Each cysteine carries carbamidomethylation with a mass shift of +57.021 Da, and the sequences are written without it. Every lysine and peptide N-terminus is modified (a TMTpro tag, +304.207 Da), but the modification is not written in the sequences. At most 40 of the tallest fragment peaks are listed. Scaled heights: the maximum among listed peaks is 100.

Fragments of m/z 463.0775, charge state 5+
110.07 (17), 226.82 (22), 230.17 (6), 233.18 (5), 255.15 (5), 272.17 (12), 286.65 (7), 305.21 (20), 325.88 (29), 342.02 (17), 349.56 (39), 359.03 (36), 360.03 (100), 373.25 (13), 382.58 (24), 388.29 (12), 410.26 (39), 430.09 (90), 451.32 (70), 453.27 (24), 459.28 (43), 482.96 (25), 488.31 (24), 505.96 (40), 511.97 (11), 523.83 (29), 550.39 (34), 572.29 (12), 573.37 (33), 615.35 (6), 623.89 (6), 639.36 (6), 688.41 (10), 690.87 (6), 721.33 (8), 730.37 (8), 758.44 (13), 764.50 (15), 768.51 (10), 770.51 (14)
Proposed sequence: TKHAVTEASPMVK - 0.99
Modifications: only the fixed ones
Error: -1.7 ppm
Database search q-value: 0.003
Fragment matches:
* 451.32 = y1 +K
* 550.39 = y2 +V
* 488.31 = b3²⁺ +TKH
* 325.88 = b3³⁺
* 523.83 = b4²⁺ +A
* 349.56 = b4³⁺
* 573.37 = b5²⁺ +V
* 382.58 = b5³⁺
* 623.89 = b6²⁺ +T
* 688.41 = b7²⁺ +E
* 459.28 = b7³⁺
* 482.96 = b8³⁺ +A
* 511.97 = b9³⁺ +S
* 758.44 = b9-H2O²⁺
* 110.07 = immonium H
* 305.21 = whole tag

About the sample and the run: Proteins were digested with trypsin. The experiment used Orbitrap Fusion Lumos as its mass spectrometer.